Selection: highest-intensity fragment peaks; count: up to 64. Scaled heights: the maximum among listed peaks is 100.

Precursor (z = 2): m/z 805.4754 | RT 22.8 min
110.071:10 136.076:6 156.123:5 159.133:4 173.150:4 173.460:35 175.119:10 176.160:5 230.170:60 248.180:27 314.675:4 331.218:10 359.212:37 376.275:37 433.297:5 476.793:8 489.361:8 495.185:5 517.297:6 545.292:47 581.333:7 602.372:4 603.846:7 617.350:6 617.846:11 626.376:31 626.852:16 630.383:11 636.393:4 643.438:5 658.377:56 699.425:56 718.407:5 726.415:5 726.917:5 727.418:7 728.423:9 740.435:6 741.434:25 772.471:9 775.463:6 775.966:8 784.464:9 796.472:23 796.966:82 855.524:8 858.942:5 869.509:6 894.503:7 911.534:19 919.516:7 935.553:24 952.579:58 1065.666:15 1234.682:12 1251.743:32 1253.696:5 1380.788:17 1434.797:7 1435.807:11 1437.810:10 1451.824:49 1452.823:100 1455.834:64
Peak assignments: 376.275 is y1, 602.372 is y3, 699.425 is y4, 855.524 is y5, 952.579 is y6, 476.793 is y6++, 1065.666 is y7, 1251.743 is y8, 626.376 is y8++, 359.212 is b1, 545.292 is b2, 658.377 is b3, 911.534 is b5, 1234.682 is b8, 617.846 is b8++, 935.553 is y6-NH3, 894.503 is b5-NH3, 331.218 is a1, 517.297 is a2, 630.383 is a3, 796.472 is precursor-H2O++, 796.966 is precursor-NH3++, 230.170 is intact tag
Suggested sequence: (+229.16)-EWIPRPPEK(+229.16)
Est. probability: 99%
Calculated mass: 1608.9394 Da; Precursor mass error: -1.9 ppm; Measured neutral mass: 1608.936 Da; Order taken from the database: P7-E8

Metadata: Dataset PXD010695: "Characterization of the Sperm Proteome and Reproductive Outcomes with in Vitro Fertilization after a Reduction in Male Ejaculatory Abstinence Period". Derived from Homo sapiens. Experimental condition: material: sperm from semen; clinical group: normal. Protein cleavage by trypsin. Spectra from Orbitrap Fusion, fragmentation method HCD.